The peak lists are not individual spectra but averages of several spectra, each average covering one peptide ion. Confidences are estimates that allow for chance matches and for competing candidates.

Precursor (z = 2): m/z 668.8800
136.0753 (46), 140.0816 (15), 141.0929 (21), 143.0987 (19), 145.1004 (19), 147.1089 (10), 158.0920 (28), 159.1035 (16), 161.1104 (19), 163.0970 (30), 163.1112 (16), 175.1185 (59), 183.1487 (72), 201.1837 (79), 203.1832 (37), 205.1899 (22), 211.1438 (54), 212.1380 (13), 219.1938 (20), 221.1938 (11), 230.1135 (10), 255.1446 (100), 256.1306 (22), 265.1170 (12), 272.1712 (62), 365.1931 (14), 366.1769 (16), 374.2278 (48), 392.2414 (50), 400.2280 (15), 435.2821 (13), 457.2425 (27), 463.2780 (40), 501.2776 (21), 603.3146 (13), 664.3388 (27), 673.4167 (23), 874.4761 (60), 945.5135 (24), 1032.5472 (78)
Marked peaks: 136.0753 Imm-Y | 158.0920 y1-NH3 | 175.1185 y1 | 183.1487 internal PI-CO | 211.1438 internal PI | 230.1135 internal TQ | 255.1446 y2-NH3 | 265.1170 internal YT | 272.1712 y2 | 392.2414 b1 | 400.2280 y3 | 435.2821 a2 | 463.2780 b2 | 501.2776 y4 | 603.3146 internal PIYTQ | 664.3388 y5 | 673.4167 b4 | 874.4761 y7 | 945.5135 y8
ID: (+304.21)-SAPIYTQPR
Reliability: secure
Modifications: an iTRAQ 8-plex tag on the N-terminus | Calculated mass: 1335.7454 Da | Protein match: Glucose-1-phosphate adenylyltransferase small subunit, chloroplastic (APS1, P55228) | Residues: 377-385 | Taxon: Arabidopsis thaliana | Residues whose order the peaks leave open: P3-I4

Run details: The analysed material came from Arabidopsis thaliana. Fragmented using HCD.